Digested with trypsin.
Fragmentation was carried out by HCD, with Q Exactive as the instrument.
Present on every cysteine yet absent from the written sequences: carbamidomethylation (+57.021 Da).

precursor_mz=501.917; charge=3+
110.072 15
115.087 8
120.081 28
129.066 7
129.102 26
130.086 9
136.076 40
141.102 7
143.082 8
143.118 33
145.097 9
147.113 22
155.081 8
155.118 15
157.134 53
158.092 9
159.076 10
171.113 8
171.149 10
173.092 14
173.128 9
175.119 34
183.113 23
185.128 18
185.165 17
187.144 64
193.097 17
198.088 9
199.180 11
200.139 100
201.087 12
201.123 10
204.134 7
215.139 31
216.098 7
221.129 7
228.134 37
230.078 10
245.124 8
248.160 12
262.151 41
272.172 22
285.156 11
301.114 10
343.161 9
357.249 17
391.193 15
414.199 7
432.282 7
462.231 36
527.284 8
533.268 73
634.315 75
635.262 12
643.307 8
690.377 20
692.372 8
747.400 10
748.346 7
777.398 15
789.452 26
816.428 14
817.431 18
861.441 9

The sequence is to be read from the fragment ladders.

A precursor at m/z 501.917 with charge 3+ means a neutral mass of 1502.729 Da.

From the C-terminus, the y series, with water plus one proton (19.018) as its origin:
y1 175.119: +156.101 = R
y2 262.151: +87.032 = S
y3 391.193: +129.042 = E
y4 462.231: +71.038 = A
y5 533.268: +71.037 = A
y6 634.315: +101.047 = T
y7 747.400: +113.085 = L/I
y8 861.441: +114.041 = N
From: last y ion; to: whole peptide (MH+); difference: 642.30 = a gap that this step does not resolve

b fragments, read from the N-terminus, starting with one proton (1.007):
b2 228.134: +227.127 = a gap that fits A + R, or L/I + N, or Q + V (order open)
b3 285.156: +57.022 = G
b? 643.307: +358.151 = a gap that this step does not resolve

That gives <227.127>G<358.151>NLTAAESR; these steps do not settle the rest. L = Leu or Ile.

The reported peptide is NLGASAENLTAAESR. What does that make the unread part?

- NL: calculated 227.127, observed 227.127
- ASAE: calculated 358.149, observed 358.151
The peptide's calculated mass is 1502.732 Da.

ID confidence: probable, 90%
Assignments: 175.119: y_1, 262.151: y_2, 391.193: y_3, 462.231: y_4, 533.268: y_5, 634.315: y_6, 747.400: y_7, 861.441: y_8, 228.134: b_2, 285.156: b_3, 643.307: b_7, 158.092: y_1-NH3, 245.124: y_2-NH3, 200.139: a_2, 198.088: int GAS-H2O, 216.098: int GAS